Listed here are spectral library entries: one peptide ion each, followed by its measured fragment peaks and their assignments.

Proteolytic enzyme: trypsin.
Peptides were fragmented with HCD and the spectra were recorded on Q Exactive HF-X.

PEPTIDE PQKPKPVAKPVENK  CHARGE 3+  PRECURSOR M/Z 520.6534
115.088: 28 | 129.104: 100 y1-H2O | 130.088: 17 y1-NH3 | 139.541: 12 | 143.120: 38 | 144.297: 13 | 147.114: 19 y1 | 198.127: 28 a2 | 226.121: 86 b2 | 226.158: 47 |
239.152: 15 | 240.140: 13 | 261.160: 17 y2 | 283.013: 12 | 299.065: 16 | 300.928: 97 | 300.969: 24 | 303.957: 12 | 354.219: 15 b3 | 416.907: 41 |
416.963: 21 | 460.727: 33 | 482.630: 17 | 487.817: 25 b9 2+ | 491.295: 40 y9 2+ | 508.971: 27 | 514.961: 15 | 580.250: 20 | 586.327: 58 y5 | 603.871: 35 y11 2+ |
659.413: 21 y12-NH3 2+ | 659.889: 18 | 667.920: 35 y12 2+ | 668.425: 38 y12 2+ 13C | 732.453: 15 | 785.458: 16 y7 | 981.589: 31 y9 | 982.576: 19
Conf.: near certain

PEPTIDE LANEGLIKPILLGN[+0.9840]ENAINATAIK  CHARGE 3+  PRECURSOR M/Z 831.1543
129.104: 58 y1-H2O | 136.078: 55 | 147.115: 26 y1 | 157.136: 42 a2 | 183.152: 18 | 185.131: 42 b2 | 186.090: 23 int(AN) | 199.183: 23 int(LI-CO) | 216.101: 30 int(NE-CO) | 223.111: 27 |
227.178: 24 int(LI) | 228.137: 36 int(IN) | 229.096: 26 | 238.122: 25 | 244.096: 38 int(NE) | 251.106: 28 | 256.133: 23 | 260.201: 15 y2 | 299.175: 54 b3 | 301.119: 20 int(NEG) |
324.233: 17 int(PIL) | 331.239: 16 y3 | 341.222: 21 | 371.210: 26 | 412.259: 17 | 414.201: 18 int(NEGL) | 417.225: 24 | 428.220: 21 b4 | 432.287: 22 y4 | 442.246: 18 |
452.329: 35 int(LIKP) | 468.213: 19 b5-NH3 | 485.240: 16 b5 | 503.326: 19 y5 | 565.415: 40 | 581.301: 31 b6-NH3 | 589.316: 17 | 598.327: 22 b6 | 617.370: 60 y6 | 685.360: 24 |
694.368: 81 | 711.419: 18 b7 | 730.457: 52 y7 | 732.360: 15 | 764.366: 23 | 801.495: 36 y8 | 827.478: 16 | 833.440: 100 | 877.458: 20 | 891.026: 20 y17 2+ |
915.537: 76 y9 | 1019.506: 90 | 1032.622: 25 y20 2+ | 1044.581: 22 y10 | 1049.651: 21 b10 | 1104.583: 20 | 1132.594: 32 | 1159.612: 32 y11 | 1162.732: 32 b11 | 1216.633: 99 y12 |
1233.642: 15 | 1329.721: 21 y13 | 1387.723: 40 | 1652.945: 17 y16
Conf.: near certain

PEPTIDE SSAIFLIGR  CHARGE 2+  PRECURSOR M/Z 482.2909
102.057: 4 | 110.073: 3 | 116.072: 1 | 120.083: 11 F immonium | 129.068: 5 | 129.104: 3 | 136.078: 3 | 139.023: 2 | 147.078: 13 a2 | 147.114: 3 |
157.063: 17 b2-H2O | 157.136: 14 int(AI-CO) | 158.094: 2 y1-NH3 | 159.078: 2 int(SA) | 175.074: 11 b2 | 175.121: 7 y1 | 183.079: 6 | 185.130: 4 int(AI) | 187.073: 3 | 187.146: 2 |
199.183: 3 | 200.106: 1 | 201.126: 2 | 215.116: 2 y2-NH3 | 215.141: 1 | 217.137: 6 | 228.101: 51 b3-H2O | 232.143: 11 y2 | 233.168: 7 int(IF-CO) | 235.111: 2 |
245.132: 3 | 246.111: 30 b3 | 261.163: 8 int(IF) | 272.165: 2 int(SAI) | 300.942: 4 | 302.102: 2 | 314.175: 1 | 322.192: 2 | 328.201: 3 y3-NH3 | 331.202: 8 a4 |
341.185: 2 b4-H2O | 345.229: 18 y3 | 359.196: 5 b4 | 367.083: 1 | 374.252: 2 | 375.173: 2 | 415.188: 1 | 445.288: 1 int(AIFL) | 458.314: 33 y4 | 506.267: 1 b5 |
519.281: 2 | 527.275: 4 | 534.275: 3 | 588.359: 2 y5-NH3 | 605.385: 100 y5 | 606.278: 1 | 619.350: 2 b6 | 626.344: 2 | 717.420: 1 | 718.470: 30 y6 |
739.433: 4 | 789.507: 23 y7 | 865.493: 2 | 876.535: 2 y8
Conf.: near certain

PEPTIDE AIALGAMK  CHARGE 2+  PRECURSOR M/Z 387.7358
104.055: 3 M immonium | 110.073: 2 | 112.088: 1 | 113.073: 68 | 120.083: 4 | 129.104: 3 y1-H2O | 130.088: 2 y1-NH3 | 133.088: 3 | 141.068: 2 | 143.120: 1 |
147.115: 5 y1 | 156.115: 1 | 157.136: 43 a2 | 158.095: 3 | 161.076: 41 | 169.136: 1 | 171.115: 4 | 172.045: 1 | 175.121: 19 | 185.131: 11 b2 |
185.168: 1 | 187.074: 1 | 189.072: 22 | 213.162: 2 | 217.140: 4 | 225.648: 1 | 242.153: 4 int(ALG) | 245.135: 1 | 256.169: 2 b3 | 257.135: 1 |
260.145: 1 y2-H2O | 271.180: 6 | 278.157: 6 y2 | 285.195: 2 | 288.207: 34 | 292.696: 2 | 294.183: 6 | 300.160: 4 | 300.953: 1 | 302.158: 1 |
303.218: 1 | 313.190: 5 int(ALGA) | 331.147: 1 | 349.195: 2 y3 | 368.232: 2 | 370.252: 1 | 371.231: 1 | 385.249: 1 | 406.218: 8 y4 | 417.251: 7 |
439.236: 2 | 444.231: 1 | 456.263: 1 | 457.247: 3 | 474.273: 100 | 519.302: 5 y5 | 570.333: 3 | 584.386: 1 | 587.359: 83 | 590.340: 29 y6 |
680.379: 1 | 703.423: 1 y7
Conf.: near certain